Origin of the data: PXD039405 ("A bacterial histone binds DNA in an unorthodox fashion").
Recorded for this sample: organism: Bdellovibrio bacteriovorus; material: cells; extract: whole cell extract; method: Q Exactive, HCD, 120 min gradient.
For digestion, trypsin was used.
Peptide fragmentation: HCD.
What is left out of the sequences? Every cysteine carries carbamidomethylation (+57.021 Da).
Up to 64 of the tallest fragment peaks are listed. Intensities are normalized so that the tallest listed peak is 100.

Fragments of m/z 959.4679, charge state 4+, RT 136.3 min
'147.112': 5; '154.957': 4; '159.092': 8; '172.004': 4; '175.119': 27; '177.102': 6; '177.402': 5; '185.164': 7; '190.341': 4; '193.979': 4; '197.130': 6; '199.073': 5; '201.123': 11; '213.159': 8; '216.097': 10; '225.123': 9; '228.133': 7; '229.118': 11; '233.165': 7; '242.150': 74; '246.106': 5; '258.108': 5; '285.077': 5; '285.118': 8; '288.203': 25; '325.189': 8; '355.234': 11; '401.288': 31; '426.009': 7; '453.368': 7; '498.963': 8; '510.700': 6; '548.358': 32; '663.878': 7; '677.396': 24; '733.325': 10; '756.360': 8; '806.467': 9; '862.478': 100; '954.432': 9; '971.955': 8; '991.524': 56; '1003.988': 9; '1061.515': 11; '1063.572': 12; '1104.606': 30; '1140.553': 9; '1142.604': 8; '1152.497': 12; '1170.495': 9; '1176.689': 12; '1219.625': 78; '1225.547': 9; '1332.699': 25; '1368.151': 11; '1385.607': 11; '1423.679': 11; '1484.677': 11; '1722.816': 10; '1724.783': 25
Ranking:
1. LQLTMDEVEHNLSDVSQNSTGGFIDLEGQEFLIR 0.90
Modified residues: none | Monoisotopic mass: 3833.8418 Da | Explained intensity: 67% | Bond coverage: 14 of 33 | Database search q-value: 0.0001 | Taxon: Bdellovibrio bacteriovorus | Residues whose order the peaks leave open: L1-Q2, T4-L12, S13-V15, S16-F23, G28-Q29
Fragment assignments: 175.12 y1, 201.12 int(LS), 216.10 int(SQ), 225.12 b2-NH3, 228.13 int(NL), 229.12 int(EV), 242.15 b2, 246.11 int(STG), 258.11 int(QE), 288.20 y2, 355.23 b3, 401.29 y3, 548.36 y4, 677.40 y5, 862.48 y7, 991.52 y8, 1003.99 y18-NH3²⁺, 1104.61 y9, 1219.63 y10, 1332.70 y11, 1423.68 b12, 1724.78 b15